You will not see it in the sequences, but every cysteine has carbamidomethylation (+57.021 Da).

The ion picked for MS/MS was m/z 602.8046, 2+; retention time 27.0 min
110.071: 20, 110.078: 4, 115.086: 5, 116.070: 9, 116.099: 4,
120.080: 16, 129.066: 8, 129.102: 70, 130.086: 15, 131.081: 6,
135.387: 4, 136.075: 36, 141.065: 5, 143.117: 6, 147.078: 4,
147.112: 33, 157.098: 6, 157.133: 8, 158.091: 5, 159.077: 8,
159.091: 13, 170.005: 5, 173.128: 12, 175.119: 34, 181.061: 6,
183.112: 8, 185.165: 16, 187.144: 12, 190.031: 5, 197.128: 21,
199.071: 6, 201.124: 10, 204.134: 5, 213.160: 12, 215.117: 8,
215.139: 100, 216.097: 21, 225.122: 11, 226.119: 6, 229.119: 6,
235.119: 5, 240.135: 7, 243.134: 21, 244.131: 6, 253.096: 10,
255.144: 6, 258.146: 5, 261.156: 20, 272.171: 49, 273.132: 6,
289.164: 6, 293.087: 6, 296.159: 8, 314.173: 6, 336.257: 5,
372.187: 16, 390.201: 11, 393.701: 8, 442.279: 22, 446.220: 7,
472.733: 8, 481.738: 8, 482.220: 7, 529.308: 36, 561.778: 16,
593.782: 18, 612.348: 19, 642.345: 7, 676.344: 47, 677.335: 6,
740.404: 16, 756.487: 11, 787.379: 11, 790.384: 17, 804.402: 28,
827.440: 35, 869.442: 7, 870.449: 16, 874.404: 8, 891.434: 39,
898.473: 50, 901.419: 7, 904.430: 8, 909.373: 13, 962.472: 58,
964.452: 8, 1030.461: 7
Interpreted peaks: y1 175.119, y2 272.171, y4 442.279, y5 529.308, y6 676.344, y7 804.402, y8 891.434, y8++ 446.220, y9 962.472, y9++ 481.738, b2 243.134, b3 314.173, y1-NH3 158.091, y2-NH3 255.144, y6-CH4SO 612.348, y7-CH4SO 740.404, y7-NH3 787.379, y7-H2O++ 393.701, y8-CH4SO 827.440, y8-NH3 874.404, y9-CH4SO 898.473, y9-H2O++ 472.733, b2-H2O 225.122, b3-H2O 296.159, a2 215.139, int(SGL-H2O) 240.135, int(SGL) 258.146
Candidates, best first: {"EIASQM(ox)SGLPR": 0.99}
PTMs: oxidation on M6; Theoretical neutral mass: 1203.5918 Da; Error: +2.4 ppm; Intensity explained: 49%; Cleavages seen: 8 of 10; Order not shown by the fragments: E1-I2, G8-L9

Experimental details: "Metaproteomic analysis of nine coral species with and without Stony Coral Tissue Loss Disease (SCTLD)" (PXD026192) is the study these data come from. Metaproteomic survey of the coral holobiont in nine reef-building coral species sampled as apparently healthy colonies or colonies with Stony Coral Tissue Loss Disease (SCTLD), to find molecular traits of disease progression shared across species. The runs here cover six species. Coral skeleton with tissue was lysed in 5% SDS by brushing and tip sonication, then reduced (DTT), alkylated (CAA) and trypsin-digested on micro S-traps; label-free bottom-up LC-MS/MS on an Orbitrap Fusion Lumos. Sample details: organism: Meandrina meandrites; material: coral nubbin (tissue with skeleton). The enzyme used for digestion was trypsin. The instrument in this experiment was Orbitrap Fusion Lumos.